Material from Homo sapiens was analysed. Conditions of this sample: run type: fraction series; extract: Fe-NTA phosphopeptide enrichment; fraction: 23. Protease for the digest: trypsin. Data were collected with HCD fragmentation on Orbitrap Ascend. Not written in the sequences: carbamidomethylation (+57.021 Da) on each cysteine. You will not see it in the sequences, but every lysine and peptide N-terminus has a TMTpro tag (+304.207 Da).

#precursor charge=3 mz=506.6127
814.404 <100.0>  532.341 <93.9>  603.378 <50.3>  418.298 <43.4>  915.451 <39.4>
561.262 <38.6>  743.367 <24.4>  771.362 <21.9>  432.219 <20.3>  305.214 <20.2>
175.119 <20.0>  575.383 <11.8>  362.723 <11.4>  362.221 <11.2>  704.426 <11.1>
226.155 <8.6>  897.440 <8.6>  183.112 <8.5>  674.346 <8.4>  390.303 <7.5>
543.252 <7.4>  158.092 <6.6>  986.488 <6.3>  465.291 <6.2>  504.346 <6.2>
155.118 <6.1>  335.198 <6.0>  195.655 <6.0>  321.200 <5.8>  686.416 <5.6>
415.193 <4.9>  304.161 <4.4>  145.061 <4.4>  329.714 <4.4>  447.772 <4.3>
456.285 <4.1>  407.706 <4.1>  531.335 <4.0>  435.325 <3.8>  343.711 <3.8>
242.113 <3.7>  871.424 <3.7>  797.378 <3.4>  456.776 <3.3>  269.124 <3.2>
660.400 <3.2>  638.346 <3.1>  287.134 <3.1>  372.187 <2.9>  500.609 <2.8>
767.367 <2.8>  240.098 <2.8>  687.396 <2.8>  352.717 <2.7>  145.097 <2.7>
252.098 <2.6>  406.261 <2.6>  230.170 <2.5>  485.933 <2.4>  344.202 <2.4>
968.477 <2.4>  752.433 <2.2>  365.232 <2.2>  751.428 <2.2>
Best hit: LNATAS[Dehydrated]LEQER
Estimated confidence: 0.90
Calculated mass: 1516.8170 Da
Error: -0.5 ppm
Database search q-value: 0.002
Source protein: Wolframin (WFS1, O76024)
Position in protein: 27-37
Peaks accounted for:
y7: 814.404
b2: 532.341
b3: 603.378
b1: 418.298
y8: 915.451
y4: 561.262
y6: 743.367
y3: 432.219
intact tag: 305.214
y1: 175.119
a3: 575.383
b4: 704.426
y8-H2O: 897.440
internal S[Dehydrated]L: 183.112
y5: 674.346
a1: 390.303
y4-H2O: 543.252
y1-NH3: 158.092
y9: 986.488
a2: 504.346
internal S[Dehydrated]L-CO: 155.118
b4-H2O: 686.416
y3-NH3: 415.193
y2: 304.161
y7 2+: 407.706
internal TAS[Dehydrated]: 242.113
y7-NH3: 797.378
y2-NH3: 287.134
y6 2+: 372.187
p-H2O 3+: 500.609
b4-NH3: 687.396
y9-H2O: 968.477